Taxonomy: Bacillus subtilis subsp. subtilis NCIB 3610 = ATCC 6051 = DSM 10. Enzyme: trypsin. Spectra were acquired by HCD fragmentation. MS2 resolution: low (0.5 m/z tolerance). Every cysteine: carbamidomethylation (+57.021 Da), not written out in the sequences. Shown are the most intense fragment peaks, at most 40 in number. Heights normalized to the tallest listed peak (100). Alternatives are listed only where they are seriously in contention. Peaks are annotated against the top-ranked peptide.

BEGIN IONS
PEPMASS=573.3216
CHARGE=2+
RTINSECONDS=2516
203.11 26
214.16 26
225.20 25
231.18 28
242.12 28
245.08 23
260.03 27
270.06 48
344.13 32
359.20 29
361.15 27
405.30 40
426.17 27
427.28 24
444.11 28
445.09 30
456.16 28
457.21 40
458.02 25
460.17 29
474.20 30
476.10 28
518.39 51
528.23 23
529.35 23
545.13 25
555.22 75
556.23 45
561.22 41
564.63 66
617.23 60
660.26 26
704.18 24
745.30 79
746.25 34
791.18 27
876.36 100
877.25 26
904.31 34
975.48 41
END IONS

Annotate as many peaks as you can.
y3 +TER 405.30; y4 +L 518.39; y5 +V 617.23; y6 +Q 745.30; y7 +M 876.36; y8 +V 975.48; b3 +VAV 270.06; a3 242.12; y6 isotope 746.25; y7 isotope 877.25

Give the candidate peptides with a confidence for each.
VAVMQVLTER, 0.99

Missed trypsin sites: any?
None present.

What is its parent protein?
Uncharacterized protein YlqD (ylqD, O31739), residues 7 to 16.

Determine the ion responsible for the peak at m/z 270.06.
m/z 270.06 is identified as b3, representing the first 3 residues (VAV), charge 1+.

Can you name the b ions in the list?
b3.